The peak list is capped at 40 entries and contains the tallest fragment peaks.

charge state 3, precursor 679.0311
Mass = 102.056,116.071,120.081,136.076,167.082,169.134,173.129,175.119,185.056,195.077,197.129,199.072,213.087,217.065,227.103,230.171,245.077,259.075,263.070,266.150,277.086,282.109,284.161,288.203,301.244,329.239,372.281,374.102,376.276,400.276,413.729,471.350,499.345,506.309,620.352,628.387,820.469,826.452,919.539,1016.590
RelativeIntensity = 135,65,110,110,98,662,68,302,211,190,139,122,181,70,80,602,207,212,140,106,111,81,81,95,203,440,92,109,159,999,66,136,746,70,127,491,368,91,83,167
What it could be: {"[TMT6plex]-VAVEM[Oxidation]DEPVSLNFALR": 0.99}
Molecular formula: C87[13C]4H148N21[15N]O28S; Calculated mass: 2034.0659 Da; Precursor mass error: +2.8 ppm; Backbone bonds with an ion: 11 of 15; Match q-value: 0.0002; From protein: DNA sliding clamp PCNA (EMIHUDRAFT_456826, R1F7D1); Protein positions: 196-211; Neutral mass: 2034.071 Da; Order taken from the database: M5-E7, S10-L11, F13-A14
Peak annotations: {"175.119": "y1", "288.203": "y2", "506.309": "y4", "620.352": "y5", "820.469": "y7", "919.539": "y8", "1016.590": "y9", "329.239": "b1", "400.276": "b2", "499.345": "b3", "628.387": "b4", "826.452": "b6-CH4SO", "301.244": "a1", "372.281": "a2", "471.350": "a3", "169.134": "int. PV-CO", "197.129": "int. PV", "227.103": "int. EP", "245.077": "int. DE", "259.075": "int. EM[Oxidation]-H2O", "263.070": "int. M[Oxidation]D", "266.150": "int. PVS-H2O", "277.086": "int. EM[Oxidation]", "284.161": "int. PVS", "102.056": "imm(E)", "120.081": "imm(F)", "230.171": "tag ion"}

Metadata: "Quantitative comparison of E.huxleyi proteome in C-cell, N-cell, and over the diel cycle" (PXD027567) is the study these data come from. Sample: Emiliania huxleyi. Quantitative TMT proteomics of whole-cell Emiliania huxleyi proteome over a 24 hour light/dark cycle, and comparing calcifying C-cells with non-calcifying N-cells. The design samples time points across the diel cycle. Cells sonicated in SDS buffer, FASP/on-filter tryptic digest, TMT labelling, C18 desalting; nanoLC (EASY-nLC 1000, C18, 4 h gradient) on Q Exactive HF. Digestion of the proteins employed trypsin. The mass spectrometer used was Q Exactive HF, with HCD as the fragmentation method.